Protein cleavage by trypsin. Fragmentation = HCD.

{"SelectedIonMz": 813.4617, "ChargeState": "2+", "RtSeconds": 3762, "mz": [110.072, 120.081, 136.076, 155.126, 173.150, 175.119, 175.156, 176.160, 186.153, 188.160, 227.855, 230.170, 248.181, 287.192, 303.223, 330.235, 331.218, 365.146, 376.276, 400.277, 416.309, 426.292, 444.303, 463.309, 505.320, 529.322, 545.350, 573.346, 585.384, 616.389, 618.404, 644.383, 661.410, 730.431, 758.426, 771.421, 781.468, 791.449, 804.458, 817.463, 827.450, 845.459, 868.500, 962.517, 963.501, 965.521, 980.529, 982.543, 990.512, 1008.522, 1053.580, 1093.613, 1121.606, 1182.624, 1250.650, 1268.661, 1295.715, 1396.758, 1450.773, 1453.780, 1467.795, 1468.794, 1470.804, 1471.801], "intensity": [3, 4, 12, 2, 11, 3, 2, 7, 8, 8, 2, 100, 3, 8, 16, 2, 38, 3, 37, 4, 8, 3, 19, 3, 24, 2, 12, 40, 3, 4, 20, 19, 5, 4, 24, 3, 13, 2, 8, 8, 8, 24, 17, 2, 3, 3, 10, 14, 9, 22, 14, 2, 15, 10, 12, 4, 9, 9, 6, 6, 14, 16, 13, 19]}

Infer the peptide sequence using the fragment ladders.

Precursor record: m/z 813.4617 | charge 2+ | neutral mass 1624.909 Da.

y series, C-terminal residue first, counted from water plus a proton (19.018):
y1 376.276: +357.258 = K(+229.16)
y2 505.320: +129.044 = E
y3 618.404: +113.084 = L/I
y4 781.468: +163.064 = Y
y5 868.500: +87.032 = S
y6 982.543: +114.043 = N
y7 1053.580: +71.037 = A
y8 1182.624: +129.044 = E
y9 1295.715: +113.091 = L/I
From the last y ion to the whole peptide (MH+): 330.20 = T with the terminal +229.16

From the N-terminus, the b series, with one proton (1.007) as its origin:
b1 331.218: +330.211 = T with the terminal +229.16
b2 444.303: +113.085 = L/I
b3 573.346: +129.043 = E
b4 644.383: +71.037 = A
b5 758.426: +114.043 = N
b6 845.459: +87.033 = S
b7 1008.522: +163.063 = Y
b8 1121.606: +113.084 = L/I
b9 1250.650: +129.044 = E
Taking water and the last b ion from MH+ leaves 357.26 = K(+229.16)

Matched to (tmt)-TLEANSYLEK(tmt), 1624.908 Da calc. The masses do not tell L from I, so that choice is not read from the ladders.

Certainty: almost certain
Labelled peaks:
* 136.076 = immonium Y
* 230.170 = tag ion
* 303.223 = a1
* 331.218 = b1
* 365.146 = int. NSY
* 376.276 = y1
* 416.309 = a2
* 426.292 = b2-H2O
* 444.303 = b2
* 505.320 = y2
* 545.350 = a3
* 573.346 = b3
* 616.389 = a4
* 618.404 = y3
* 644.383 = b4
* 730.431 = a5
* 758.426 = b5
* 781.468 = y4
* 804.458 = prec-H2O²⁺
* 817.463 = a6
* 827.450 = b6-H2O
* 845.459 = b6
* 868.500 = y5
* 965.521 = y6-NH3
* 980.529 = a7
* 982.543 = y6
* 990.512 = b7-H2O
* 1008.522 = b7
* 1053.580 = y7
* 1093.613 = a8
* 1121.606 = b8
* 1182.624 = y8
* 1250.650 = b9
* 1295.715 = y9